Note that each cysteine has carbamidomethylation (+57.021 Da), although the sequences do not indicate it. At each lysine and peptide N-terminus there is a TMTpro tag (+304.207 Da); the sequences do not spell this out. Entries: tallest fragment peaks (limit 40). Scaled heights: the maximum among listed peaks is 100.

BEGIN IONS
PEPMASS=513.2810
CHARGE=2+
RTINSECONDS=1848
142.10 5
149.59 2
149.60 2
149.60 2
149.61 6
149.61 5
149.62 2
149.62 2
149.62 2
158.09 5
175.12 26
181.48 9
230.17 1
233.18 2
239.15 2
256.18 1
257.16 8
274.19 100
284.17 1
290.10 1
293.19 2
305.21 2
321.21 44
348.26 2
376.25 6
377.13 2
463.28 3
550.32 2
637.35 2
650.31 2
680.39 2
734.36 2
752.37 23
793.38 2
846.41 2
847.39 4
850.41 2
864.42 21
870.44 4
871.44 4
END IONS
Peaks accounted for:
mz,ion
158.09,y1-NH3
175.12,y1
256.18,y2-H2O
257.16,y2-NH3
274.19,y2
290.10,internal SSD
305.21,intact tag
348.26,a1
376.25,b1
377.13,internal SSSD
463.28,b2
550.32,b3
637.35,b4
650.31,y6
734.36,b5-H2O
752.37,b5
Rank 1: ASSSDVR [99%]
Mods: only the fixed ones; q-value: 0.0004; From protein: Utrophin (Utrn, E9Q6R7); Taxon: Mus musculus; Stretches of unproven order: none

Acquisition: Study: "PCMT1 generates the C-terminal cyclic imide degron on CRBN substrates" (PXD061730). Species listed for the study: Homo sapiens and Mus musculus. Sample conditions: run type: fraction series; material: hippocampus; tmt channels: wild type and Crbn knockout mice (4 each); fraction: 7. Peptides were produced with trypsin as the protease. The instrument in this experiment was Orbitrap Eclipse; ions were fragmented by HCD.